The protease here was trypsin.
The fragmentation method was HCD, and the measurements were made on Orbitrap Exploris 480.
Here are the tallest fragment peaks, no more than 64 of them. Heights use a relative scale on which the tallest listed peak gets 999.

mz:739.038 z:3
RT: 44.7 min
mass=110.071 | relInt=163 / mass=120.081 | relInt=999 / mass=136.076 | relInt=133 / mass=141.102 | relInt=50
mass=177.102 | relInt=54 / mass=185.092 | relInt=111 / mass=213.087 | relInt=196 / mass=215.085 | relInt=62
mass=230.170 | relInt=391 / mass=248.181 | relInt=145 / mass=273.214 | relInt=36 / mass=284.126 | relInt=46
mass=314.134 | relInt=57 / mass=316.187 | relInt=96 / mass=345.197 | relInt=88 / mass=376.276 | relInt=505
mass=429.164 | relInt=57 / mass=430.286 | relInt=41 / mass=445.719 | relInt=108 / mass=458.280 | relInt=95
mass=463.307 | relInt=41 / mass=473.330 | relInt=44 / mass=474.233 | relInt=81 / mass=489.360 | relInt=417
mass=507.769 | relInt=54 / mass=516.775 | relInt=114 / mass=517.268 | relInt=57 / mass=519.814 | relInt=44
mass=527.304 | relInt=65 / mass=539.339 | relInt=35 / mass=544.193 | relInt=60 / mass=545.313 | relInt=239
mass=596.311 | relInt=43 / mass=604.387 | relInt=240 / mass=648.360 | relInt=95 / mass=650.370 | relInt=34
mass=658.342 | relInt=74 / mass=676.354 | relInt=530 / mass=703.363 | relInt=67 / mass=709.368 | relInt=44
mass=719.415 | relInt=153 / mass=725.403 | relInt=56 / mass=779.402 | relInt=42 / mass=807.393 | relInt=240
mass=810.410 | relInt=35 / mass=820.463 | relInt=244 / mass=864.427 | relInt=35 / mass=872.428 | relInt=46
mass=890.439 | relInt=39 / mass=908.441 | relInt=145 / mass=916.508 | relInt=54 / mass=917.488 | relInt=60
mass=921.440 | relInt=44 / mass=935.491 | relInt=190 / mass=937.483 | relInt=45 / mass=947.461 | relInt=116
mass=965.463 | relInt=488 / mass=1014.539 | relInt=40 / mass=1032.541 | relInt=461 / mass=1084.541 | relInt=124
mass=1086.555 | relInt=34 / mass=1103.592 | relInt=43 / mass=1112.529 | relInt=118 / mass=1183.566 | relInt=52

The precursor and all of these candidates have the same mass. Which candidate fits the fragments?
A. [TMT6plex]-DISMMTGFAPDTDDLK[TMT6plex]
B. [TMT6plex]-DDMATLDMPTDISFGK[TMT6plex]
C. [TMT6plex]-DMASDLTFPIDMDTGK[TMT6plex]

Choice A ([TMT6plex]-DISMMTGFAPDTDDLK[TMT6plex]). Matching b and y ions: 17 for A, 2 for B and 2 for C.

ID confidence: 0.99
Peak annotations: immonium F = 120.081, PD-CO internal = 185.092, PD internal = 213.087, tag ion = 230.170, APD internal = 284.126, PDT internal = 314.134, b1+ = 345.197, y1+ = 376.276, PDTD internal = 429.164, a2+ = 430.286, b2+ = 458.280, y2+ = 489.360, y7-H2O++ = 507.769, y7++ = 516.775, b3-H2O+ = 527.304, b3+ = 545.313, y3+ = 604.387, a4+ = 648.360, b4-H2O+ = 658.342, b4+ = 676.354, y4+ = 719.415, a5+ = 779.402, b5+ = 807.393, y5+ = 820.463, b6-H2O+ = 890.439, b6+ = 908.441, y6+ = 935.491, b7-H2O+ = 947.461, b7+ = 965.463, y7-H2O+ = 1014.539, y7+ = 1032.541, a8+ = 1084.541, y8-NH3+ = 1086.555, b8+ = 1112.529, b9+ = 1183.566